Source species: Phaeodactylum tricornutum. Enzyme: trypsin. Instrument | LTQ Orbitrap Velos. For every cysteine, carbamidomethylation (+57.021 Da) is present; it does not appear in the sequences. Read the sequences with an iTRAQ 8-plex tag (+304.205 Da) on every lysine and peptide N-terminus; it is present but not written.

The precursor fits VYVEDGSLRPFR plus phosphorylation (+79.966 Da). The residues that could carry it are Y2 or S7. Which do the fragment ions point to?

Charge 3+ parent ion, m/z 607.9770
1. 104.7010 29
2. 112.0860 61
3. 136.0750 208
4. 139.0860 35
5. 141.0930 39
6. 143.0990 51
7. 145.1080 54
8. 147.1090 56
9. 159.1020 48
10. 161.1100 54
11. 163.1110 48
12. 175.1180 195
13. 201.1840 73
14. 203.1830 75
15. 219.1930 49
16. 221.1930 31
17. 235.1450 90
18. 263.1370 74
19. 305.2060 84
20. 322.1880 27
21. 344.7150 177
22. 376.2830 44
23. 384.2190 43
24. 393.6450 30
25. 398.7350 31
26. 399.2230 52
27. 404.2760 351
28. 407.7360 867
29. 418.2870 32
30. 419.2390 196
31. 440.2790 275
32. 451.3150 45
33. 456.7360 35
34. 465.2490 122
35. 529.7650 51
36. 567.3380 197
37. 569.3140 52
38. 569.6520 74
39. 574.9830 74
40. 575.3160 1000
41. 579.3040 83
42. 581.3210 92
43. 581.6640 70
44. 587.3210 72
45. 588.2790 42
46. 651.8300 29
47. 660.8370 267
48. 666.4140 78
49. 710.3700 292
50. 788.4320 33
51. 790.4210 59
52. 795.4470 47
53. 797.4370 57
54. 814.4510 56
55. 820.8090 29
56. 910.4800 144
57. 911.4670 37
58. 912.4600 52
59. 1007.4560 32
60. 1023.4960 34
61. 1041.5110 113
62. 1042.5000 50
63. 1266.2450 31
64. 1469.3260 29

VYVEDGS[Phospho]LRPFR, with S7 as the site. A modification at S7 accounts for b2 at 567.3380, b3 at 666.4140 and b5 at 910.4800, whereas one at Y2 does not.

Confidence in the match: 99%
Peak identities: 112.0860: imm. R-NH3; 136.0750: imm. Y; 175.1180: y1; 235.1450: int YV-CO; 263.1370: int YV; 322.1880: y2; 344.7150: y5++; 376.2830: a1; 404.2760: b1; 407.7360: y7-H3PO4++; 419.2390: y3; 465.2490: y8-H3PO4++; 529.7650: y9-H3PO4++; 567.3380: b2; 575.3160: precursor-H3PO4+++; 579.3040: y10-H3PO4++; 660.8370: y11-H3PO4++; 666.4140: b3; 795.4470: b4; 910.4800: b5; 911.4670: precursor++; 912.4600: y7